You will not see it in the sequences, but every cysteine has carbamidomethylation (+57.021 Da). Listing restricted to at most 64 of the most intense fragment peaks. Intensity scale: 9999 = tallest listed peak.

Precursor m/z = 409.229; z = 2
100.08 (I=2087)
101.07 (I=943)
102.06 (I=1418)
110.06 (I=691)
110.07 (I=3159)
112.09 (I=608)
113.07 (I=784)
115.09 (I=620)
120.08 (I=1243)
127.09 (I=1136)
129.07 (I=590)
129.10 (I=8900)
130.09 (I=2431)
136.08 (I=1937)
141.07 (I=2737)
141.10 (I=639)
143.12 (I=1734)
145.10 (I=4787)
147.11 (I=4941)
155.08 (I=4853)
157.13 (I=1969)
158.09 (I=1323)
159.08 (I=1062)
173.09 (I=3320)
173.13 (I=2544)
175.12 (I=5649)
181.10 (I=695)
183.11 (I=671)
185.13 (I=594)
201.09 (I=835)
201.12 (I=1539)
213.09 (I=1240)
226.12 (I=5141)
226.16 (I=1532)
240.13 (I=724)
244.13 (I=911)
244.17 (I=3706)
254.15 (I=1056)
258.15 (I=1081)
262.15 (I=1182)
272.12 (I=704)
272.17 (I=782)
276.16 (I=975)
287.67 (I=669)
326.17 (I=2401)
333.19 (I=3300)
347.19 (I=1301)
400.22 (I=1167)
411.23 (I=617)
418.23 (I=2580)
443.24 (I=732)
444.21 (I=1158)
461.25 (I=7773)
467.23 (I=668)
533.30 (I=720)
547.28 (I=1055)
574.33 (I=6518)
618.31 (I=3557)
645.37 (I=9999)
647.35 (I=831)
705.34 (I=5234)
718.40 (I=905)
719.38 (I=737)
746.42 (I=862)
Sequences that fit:
  ATALQASR	99%
Formula: C33H60N12O12
Backbone bonds with an ion: 7 of 7
Precursor neutral mass: 816.443 Da
Order not shown by the fragments: none
Annotated peaks: 101.07 -> Imm-Q; 112.09 -> Imm-R-NH3; 141.07 -> AS-H2O internal; 145.10 -> a2; 155.08 -> b2-H2O; 157.13 -> AL-CO internal; 158.09 -> y1-NH3; 159.08 -> AS internal; 173.09 -> b2; 175.12 -> y1; 185.13 -> AL internal; 226.12 -> b3-H2O; 244.13 -> b3; 262.15 -> y2; 287.67 -> y5 2+; 333.19 -> y3; 400.22 -> precursor-H2O 2+; 443.24 -> y4-H2O; 461.25 -> y4; 574.33 -> y5; 645.37 -> y6; 746.42 -> y7

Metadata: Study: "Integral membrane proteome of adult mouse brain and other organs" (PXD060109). The specimen is from Mus musculus. The sample: genotype: wild type; material: spleen; extract: integral membrane fraction (carbonate-extracted); time: adult. Digestion of the proteins employed trypsin.